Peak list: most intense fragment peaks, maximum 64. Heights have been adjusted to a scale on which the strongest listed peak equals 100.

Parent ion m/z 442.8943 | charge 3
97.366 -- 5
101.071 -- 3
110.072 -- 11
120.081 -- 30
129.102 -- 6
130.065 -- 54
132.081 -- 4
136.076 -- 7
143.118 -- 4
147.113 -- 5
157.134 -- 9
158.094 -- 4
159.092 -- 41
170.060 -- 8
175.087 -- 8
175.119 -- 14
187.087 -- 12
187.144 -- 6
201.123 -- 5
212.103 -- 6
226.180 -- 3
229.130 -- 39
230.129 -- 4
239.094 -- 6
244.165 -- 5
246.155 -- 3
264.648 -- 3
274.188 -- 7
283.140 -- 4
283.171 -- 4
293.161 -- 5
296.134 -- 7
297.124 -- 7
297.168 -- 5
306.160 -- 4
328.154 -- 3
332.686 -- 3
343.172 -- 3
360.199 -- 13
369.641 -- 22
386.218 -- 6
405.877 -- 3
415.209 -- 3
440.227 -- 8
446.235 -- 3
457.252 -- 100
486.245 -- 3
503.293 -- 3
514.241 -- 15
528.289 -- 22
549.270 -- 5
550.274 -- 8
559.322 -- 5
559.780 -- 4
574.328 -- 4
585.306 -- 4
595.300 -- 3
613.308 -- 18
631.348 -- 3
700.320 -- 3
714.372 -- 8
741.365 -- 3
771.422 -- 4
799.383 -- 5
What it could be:
- GTHFAVWAPNAR 99%
Formula: C61H87N19O15
Error: -1.4 ppm
Explained intensity: 56%
Backbone bonds with an ion: 8 of 11
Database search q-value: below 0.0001
Protein match: 1,4-alpha-glucan branching enzyme GlgB (glgB, A1BAE8)
Location: 137-148
Organism: Paracoccus denitrificans
Precursor neutral mass: 1325.661 Da
Order not shown by the fragments: G1-H3, F4-A5
Assignments: 175.119 y1 | 246.155 y2 | 360.199 y3 | 457.252 y4 | 229.130 y4^2 | 528.289 y5 | 264.648 y5^2 | 714.372 y6 | 296.134 b3 | 514.241 b5 | 613.308 b6 | 799.383 b7 | 158.094 y1-NH3 | 343.172 y3-NH3 | 440.227 y4-NH3 | 595.300 b6-H2O | 486.245 a5 | 212.103 int(PN) | 283.140 int(APN) | 110.072 imm. H | 120.081 imm. F | 159.092 imm. W

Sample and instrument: The biological source of the sample is Paracoccus denitrificans SD1. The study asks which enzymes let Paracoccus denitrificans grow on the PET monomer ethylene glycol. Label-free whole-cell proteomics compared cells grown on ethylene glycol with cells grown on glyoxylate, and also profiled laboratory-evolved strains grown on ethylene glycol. The digestion used trypsin. Instrument used: Orbitrap Exploris 480. Fragmentation used: HCD.